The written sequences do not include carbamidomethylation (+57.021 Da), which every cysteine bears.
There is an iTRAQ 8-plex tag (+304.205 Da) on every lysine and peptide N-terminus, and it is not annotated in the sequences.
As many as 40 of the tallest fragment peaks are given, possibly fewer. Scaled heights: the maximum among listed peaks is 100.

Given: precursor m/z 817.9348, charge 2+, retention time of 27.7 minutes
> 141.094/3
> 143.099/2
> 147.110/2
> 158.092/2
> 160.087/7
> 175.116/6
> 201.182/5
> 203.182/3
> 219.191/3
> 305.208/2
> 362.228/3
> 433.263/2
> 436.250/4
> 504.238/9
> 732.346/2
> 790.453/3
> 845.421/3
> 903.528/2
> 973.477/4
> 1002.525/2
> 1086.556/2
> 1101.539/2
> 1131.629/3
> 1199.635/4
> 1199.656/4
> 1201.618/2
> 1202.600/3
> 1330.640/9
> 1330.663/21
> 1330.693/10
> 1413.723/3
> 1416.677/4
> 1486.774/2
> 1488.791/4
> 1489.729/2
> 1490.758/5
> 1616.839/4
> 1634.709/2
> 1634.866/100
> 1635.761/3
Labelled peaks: y1 (175.12) | y4 (504.24) | y6 (732.35) | y7 (845.42) | y8 (973.48) | y9 (1101.54) | y10 (1202.60) | b1 (362.23) | b2 (433.26) | b6 (903.53) | b8 (1131.63) | y1-NH3 (158.09) | tag ion (305.21)
Ranked matches:
1. GATQQILDEAER, 99%
Chemical formula: C61[13C]7H115N20[15N]O25 | Precursor error: -1.7 ppm | Matched intensity: 17% | Cleavages seen: 8 of 11 | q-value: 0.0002 | Protein: T-complex protein 1 subunit beta (Cct2, P80314)

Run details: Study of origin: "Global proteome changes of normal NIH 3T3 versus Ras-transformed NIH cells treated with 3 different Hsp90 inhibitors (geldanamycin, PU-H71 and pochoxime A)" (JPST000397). The sample analysed here came from Mus musculus. The sample: material: cultured fibroblast cells; time: 24 h treatment; medium: DMEM with 10% fetal bovine serum; mixed in run: normal NIH-3T3 and Ras-transformed NIH-3T3 cells treated with vehicle (DMSO), geldanamycin, PU-H71 or pochoxime A. Cleavage enzyme: trypsin. MS used: TripleTOF 5600.